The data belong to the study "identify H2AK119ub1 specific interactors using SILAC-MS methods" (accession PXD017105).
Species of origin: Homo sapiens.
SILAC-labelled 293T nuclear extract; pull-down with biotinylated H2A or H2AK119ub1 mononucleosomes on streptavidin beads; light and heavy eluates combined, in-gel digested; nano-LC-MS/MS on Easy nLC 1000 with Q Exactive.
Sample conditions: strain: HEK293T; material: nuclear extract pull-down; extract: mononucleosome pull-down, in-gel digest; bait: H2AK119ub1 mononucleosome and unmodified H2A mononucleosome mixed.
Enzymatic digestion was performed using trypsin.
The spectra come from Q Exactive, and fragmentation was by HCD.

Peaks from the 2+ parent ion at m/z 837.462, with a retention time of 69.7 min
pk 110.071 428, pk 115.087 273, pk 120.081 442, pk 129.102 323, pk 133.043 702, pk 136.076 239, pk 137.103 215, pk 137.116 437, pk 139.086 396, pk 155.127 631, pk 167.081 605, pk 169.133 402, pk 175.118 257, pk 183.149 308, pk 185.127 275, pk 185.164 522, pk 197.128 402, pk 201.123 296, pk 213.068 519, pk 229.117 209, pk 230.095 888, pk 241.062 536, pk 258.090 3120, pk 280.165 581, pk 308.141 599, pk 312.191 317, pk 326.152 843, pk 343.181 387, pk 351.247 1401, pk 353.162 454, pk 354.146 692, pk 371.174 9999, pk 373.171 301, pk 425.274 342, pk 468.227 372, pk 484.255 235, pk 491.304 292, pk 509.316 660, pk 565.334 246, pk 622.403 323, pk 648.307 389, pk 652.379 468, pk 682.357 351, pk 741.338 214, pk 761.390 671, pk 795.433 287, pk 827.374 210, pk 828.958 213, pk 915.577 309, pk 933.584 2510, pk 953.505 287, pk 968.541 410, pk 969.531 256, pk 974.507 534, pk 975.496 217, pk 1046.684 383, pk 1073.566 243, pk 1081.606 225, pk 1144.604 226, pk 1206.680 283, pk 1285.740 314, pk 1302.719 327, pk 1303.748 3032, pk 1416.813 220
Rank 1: C[Carbamidomethyl]PLPC[Carbamidomethyl]IPTLIGTPVK[Label:13C(6)15N(2)]
Reliability: 0.99
Molecular formula: C69[13C]6H128N16[15N]2O20S2
Explained intensity: 67%
Bond coverage: 8 of 14
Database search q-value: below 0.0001
Protein match: Rac GTPase-activating protein 1 (RACGAP1, Q9H0H5)
Location: 331-345
Taxon: Homo sapiens
Observed mass: 1672.909 Da
Order taken from the database: C1-P2, C5-I6, P7-L9, G11-T12, P13-V14
Assignments: 371.174 is b3+ | 258.090 is b2+ | 1303.748 is y12+ | 933.584 is y9+ | 351.247 is y3+ | 230.095 is a2+ | 133.043 is a1+ | 509.316 is y5+ | 155.127 is y1+ | 652.379 is y12++ | 353.162 is b3-H2O+ | 137.116 is y1-H2O+ | 197.128 is int PV | 169.133 is int PV-CO | 343.181 is a3+ | 468.227 is b4+ | 682.357 is int PC[Carbamidomethyl]IPTL | 425.274 is int IPTL | 622.403 is y6+ | 312.191 is int IPT | 1285.740 is y12-H2O+ | 915.577 is y9-H2O+ | 491.304 is y5-H2O+ | 484.255 is int LPC[Carbamidomethyl]I | 741.338 is b6+ | 828.958 is p-NH3++